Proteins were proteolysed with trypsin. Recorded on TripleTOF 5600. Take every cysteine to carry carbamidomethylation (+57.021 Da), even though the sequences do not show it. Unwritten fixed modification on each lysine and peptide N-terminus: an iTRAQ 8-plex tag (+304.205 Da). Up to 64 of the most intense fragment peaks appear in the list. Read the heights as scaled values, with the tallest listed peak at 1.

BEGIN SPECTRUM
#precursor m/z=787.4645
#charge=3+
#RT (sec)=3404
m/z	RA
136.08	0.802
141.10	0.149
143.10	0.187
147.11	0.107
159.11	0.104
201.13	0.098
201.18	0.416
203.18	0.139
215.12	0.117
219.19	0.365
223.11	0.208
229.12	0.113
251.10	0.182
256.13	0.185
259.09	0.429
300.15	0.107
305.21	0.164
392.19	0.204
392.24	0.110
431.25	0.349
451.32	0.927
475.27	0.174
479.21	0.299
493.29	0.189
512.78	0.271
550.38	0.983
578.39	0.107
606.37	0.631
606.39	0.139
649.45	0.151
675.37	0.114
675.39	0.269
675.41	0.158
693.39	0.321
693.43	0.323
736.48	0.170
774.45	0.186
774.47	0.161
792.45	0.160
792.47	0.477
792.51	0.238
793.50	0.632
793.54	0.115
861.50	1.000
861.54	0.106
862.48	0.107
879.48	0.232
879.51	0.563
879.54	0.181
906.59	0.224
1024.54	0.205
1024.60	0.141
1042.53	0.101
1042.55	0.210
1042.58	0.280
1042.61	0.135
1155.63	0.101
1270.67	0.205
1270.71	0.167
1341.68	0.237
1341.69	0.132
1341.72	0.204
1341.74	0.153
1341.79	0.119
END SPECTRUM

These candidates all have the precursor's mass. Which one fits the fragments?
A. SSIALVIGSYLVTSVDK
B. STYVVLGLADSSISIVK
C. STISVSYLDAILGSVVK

C - STISVSYLDAILGSVVK. The b and y ion matches total 1 for A, 4 for B and 13 for C.

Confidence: almost certain, 99%
Peak annotations: {"imm Y": 136.08, "int. SY-CO": 223.11, "int. LD": 229.12, "int. SY": 251.10, "int. LDA": 300.15, "whole tag": 305.21, "y1+": 451.32, "b2-H2O+": 475.27, "int. SYLD": 479.21, "b2+": 493.29, "y2+": 550.38, "a3+": 578.39, "b3+": 606.37, "y3+": 649.45, "b4-H2O+": 675.39, "y4+": 736.48, "b5-H2O+": 774.47, "b5+": 792.47, "y5+": 793.50, "b6-H2O+": 861.50, "b6+": 879.51, "y6+": 906.59, "b7-H2O+": 1024.54, "b7+": 1042.58, "b9+": 1270.67, "b10+": 1341.72}